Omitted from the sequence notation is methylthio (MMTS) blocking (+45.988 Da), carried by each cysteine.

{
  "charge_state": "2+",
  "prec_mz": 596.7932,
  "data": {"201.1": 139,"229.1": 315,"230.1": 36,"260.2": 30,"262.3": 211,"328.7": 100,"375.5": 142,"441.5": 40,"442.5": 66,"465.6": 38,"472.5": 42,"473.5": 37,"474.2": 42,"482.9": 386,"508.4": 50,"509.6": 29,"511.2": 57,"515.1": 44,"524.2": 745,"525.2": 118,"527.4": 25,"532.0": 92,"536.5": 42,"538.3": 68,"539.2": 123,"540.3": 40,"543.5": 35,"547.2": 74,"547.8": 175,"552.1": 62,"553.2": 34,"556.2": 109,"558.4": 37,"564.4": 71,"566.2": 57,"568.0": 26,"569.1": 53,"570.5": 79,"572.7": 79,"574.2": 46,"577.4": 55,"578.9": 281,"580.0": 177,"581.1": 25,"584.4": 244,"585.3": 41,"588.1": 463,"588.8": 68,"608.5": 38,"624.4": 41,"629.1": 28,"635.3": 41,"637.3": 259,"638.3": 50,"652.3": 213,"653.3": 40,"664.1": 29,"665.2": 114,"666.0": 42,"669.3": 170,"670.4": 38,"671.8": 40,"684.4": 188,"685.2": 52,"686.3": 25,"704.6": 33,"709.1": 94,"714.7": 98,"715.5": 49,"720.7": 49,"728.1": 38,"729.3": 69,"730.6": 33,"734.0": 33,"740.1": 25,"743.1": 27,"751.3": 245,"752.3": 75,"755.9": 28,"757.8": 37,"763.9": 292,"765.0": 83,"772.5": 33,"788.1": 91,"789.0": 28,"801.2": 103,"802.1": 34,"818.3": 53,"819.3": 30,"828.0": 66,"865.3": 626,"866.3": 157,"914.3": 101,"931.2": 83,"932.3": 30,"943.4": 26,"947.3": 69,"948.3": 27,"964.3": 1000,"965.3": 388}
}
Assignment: VEVNNLCISR (99%)
Modified residues: only the fixed ones
Chemical formula: C48H85N15O16S2
Calculated monoisotopic mass: 1191.5740 Da
Mass error: -1.8 ppm
Share of listed intensity explained: 55%
Backbone bonds with an ion: 6 of 9
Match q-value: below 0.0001
Precursor neutral mass: 1191.572 Da
Assigned peaks: 201.1 -> a2 | 229.1 -> b2 | 482.9 -> y8^2+ | 524.2 -> y4 | 525.2 -> y4 isotope | 539.2 -> b5-NH3 | 540.3 -> b5-NH3 isotope | 556.2 -> b5 | 588.1 -> p-H2O^2+ | 637.3 -> y5 | 638.3 -> y5 isotope | 652.3 -> b6-NH3 | 653.3 -> b6-NH3 isotope | 669.3 -> b6 | 670.4 -> b6 isotope | 751.3 -> y6 | 752.3 -> y6 isotope | 801.2 -> b7-NH3 | 802.1 -> b7-NH3 isotope | 818.3 -> b7 | 819.3 -> b7 isotope | 865.3 -> y7 | 866.3 -> y7 isotope | 914.3 -> b8-NH3 | 964.3 -> y8 | 965.3 -> y8 isotope

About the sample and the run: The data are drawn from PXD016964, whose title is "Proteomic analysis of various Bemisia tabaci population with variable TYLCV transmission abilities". Sample: Bemisia tabaci. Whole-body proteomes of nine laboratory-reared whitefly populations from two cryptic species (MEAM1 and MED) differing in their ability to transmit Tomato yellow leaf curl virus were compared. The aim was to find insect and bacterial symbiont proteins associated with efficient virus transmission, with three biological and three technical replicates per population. Conditions of this sample: material: whole adult insects; medium: cotton seedlings. Proteins were cut into peptides with trypsin. The measurements were made on LTQ Orbitrap Velos. Low-resolution MS/MS; allow 0.5 m/z on fragment masses.